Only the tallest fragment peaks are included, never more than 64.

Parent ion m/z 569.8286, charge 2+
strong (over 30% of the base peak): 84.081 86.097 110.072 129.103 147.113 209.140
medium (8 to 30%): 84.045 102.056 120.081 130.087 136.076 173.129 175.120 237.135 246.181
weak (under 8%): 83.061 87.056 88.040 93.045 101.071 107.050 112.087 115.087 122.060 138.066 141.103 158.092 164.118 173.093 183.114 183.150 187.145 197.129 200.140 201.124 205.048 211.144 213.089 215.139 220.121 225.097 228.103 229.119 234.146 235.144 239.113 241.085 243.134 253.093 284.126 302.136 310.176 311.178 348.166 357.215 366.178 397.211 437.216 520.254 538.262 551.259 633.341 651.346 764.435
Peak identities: 147.113 y1, 246.181 y2, 237.135 b2, 366.178 b3, 437.216 b4, 538.262 b5, 651.346 b6, 764.435 b7, 129.103 y1-H2O, 130.087 y1-NH3, 357.215 y3-H2O, 348.166 b3-H2O, 520.254 b5-H2O, 633.341 b6-H2O, 209.140 a2, 173.093 int. AT, 187.145 int. TI-CO, 197.129 int. TI-H2O, 201.124 int. VE-CO, 215.139 int. TI, 229.119 int. VE, 243.134 int. LE, 284.126 int. EAT-H2O, 302.136 int. EAT, 84.045 imm. E-H2O, 84.081 imm. K-NH3, 86.097 imm. L/I, 102.056 imm. E, 110.072 imm. H
Candidates:
* HVEATILEVK | 99%
Modifications: none | Molecular formula: C51H87N13O16 | Calculated monoisotopic mass: 1137.6394 Da | Backbone bonds with an ion: 8 of 9 | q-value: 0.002 | Source protein: Eukaryotic translation initiation factor 5B (FUN12, P39730) | Protein's organism: Saccharomyces cerevisiae | Measured neutral mass: 1137.643 Da | Specificity: one end was not made by the enzyme

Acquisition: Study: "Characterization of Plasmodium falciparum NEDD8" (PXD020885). Biological source: Saccharomyces cerevisiae. Recorded for this sample: strain: BY4741; material: anti-HA immunoprecipitate of cell lysate; genotype: rub1 deletion expressing HA-tagged P. falciparum NEDD8; treatment: anti-HA immunoprecipitation; medium: YPD; extract: in-gel tryptic digest. The digestion used trypsin. How were the spectra acquired? On Q Exactive HF, using HCD.